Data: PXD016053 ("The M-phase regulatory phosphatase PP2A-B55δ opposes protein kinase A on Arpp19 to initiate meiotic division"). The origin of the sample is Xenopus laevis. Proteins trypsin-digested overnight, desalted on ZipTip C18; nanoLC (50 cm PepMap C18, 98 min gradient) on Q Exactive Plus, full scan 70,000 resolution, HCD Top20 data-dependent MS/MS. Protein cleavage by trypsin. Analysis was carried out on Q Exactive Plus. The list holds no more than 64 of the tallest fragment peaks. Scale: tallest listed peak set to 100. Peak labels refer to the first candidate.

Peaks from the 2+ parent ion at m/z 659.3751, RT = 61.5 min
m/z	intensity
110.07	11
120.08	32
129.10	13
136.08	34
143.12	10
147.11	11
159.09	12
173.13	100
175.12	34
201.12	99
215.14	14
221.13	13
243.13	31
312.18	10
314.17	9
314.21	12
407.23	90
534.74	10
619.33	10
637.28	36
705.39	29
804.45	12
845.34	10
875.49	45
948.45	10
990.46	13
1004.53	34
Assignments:
- 129.10: y(1)-18
- 136.08: Y immonium
- 147.11: y(1)
- 173.13: a(2)
- 201.12: b(2)
- 215.14: internal-LE-28
- 243.13: internal-LE
- 314.17: internal-LEA
- 314.21: b(3)
- 407.23: y(3)
- 705.39: y(6)
- 804.45: y(7)
- 875.49: y(8)
- 1004.53: y(9)
Leading candidate: SLLEAVANLPYK - 99%
Modifications: none
Chemical formula: C61H100N14O18
Mass error: +1.2 ppm
Explained intensity: 72%
Bonds covered: 7 of 11
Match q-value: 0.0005
Observed mass: 1316.736 Da